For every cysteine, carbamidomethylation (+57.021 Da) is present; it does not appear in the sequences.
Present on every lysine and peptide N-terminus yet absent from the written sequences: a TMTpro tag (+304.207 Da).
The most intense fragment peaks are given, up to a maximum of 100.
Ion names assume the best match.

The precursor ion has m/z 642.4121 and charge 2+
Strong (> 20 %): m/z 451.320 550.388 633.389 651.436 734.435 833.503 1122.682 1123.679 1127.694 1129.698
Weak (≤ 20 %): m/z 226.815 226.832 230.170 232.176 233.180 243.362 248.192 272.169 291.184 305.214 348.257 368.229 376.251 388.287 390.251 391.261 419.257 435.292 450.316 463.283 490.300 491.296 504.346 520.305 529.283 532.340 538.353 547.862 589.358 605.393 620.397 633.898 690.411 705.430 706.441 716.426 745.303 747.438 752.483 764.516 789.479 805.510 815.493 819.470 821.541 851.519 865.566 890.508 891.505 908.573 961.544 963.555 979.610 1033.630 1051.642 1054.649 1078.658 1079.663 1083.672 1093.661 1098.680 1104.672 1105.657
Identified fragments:
mz,ion
451.32,y1+ +K
550.39,y2+ +V
651.44,y3+ +T
764.52,y4+ +I
821.54,y5+ +G
908.57,y6+ +S
376.25,b1+ +A
463.28,b2+ +S
520.31,b3+ +G
633.39,b4+ +I
734.44,b5+ +T
833.50,b6+ +V
716.43,b5-H2O+
815.49,b6-H2O+
348.26,a1+
435.29,a2+
605.39,a4+
706.44,a5+
805.51,a6+
633.90,precursor-NH3++
305.21,intact tag
Best match: ASGITVK
Est. probability: 0.99
Mods: only the fixed ones; Molecular formula: C45[13C]14H104N10[15N]4O16; Monoisotopic mass: 1282.8106 Da; Precursor error: -0.7 ppm; Backbone bonds with an ion: 6 of 6; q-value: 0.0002; Observed mass: 1282.810 Da; Order not fixed by the main ion series: none

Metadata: Digestion: trypsin. The instrument in this experiment was Orbitrap Fusion Lumos.